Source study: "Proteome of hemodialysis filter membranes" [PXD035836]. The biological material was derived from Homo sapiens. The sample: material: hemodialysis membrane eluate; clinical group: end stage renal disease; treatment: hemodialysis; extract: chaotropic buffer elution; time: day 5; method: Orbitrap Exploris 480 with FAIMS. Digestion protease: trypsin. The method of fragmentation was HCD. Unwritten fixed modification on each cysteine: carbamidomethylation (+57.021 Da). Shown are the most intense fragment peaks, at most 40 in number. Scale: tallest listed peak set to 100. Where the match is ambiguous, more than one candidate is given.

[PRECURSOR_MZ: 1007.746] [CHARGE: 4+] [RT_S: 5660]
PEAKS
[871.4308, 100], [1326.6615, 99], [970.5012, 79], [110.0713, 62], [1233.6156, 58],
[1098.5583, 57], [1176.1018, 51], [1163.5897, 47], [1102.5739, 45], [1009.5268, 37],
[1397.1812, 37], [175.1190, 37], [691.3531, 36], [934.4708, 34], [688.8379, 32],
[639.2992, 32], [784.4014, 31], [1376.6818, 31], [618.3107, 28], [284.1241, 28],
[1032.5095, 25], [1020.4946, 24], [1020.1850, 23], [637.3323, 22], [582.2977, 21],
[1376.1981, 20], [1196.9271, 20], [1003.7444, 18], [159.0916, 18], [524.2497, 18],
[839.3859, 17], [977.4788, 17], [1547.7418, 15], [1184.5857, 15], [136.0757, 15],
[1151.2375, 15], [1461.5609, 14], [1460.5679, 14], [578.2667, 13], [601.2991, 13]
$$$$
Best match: NPQTHLKDPDMVWDFWSLRPESLHQVSFLFSDR (prob. 99%)
PTMs: none; Explained intensity: 78%; Bonds covered: 17 of 32; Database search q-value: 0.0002; Precursor neutral mass: 4026.955 Da; Residues the ladder does not order: N1-H5, K7-D8, P9-M11, S17-L23, F30-D32
Interpreted peaks:
* 175.1190 = y1
* 524.2497 = y4
* 637.3323 = y5
* 784.4014 = y6
* 871.4308 = y7
* 970.5012 = y8
* 1098.5583 = y9
* 618.3107 = y10(2+)
* 1009.5268 = y17(2+)
* 1102.5739 = y18(2+)
* 1176.1018 = y19(2+)
* 1233.6156 = y20(2+)
* 1326.6615 = y21(2+)
* 1376.1981 = y22(2+)
* 1547.7418 = y25(2+)
* 578.2667 = b5
* 691.3531 = b6
* 934.4708 = b8
* 639.2992 = b11(2+)
* 1376.6818 = b12
* 688.8379 = b12(2+)
* 839.3859 = b14(2+)
* 1397.1812 = b23(2+)
* 977.4788 = b24(3+)
* 110.0713 = immonium H
* 159.0916 = immonium W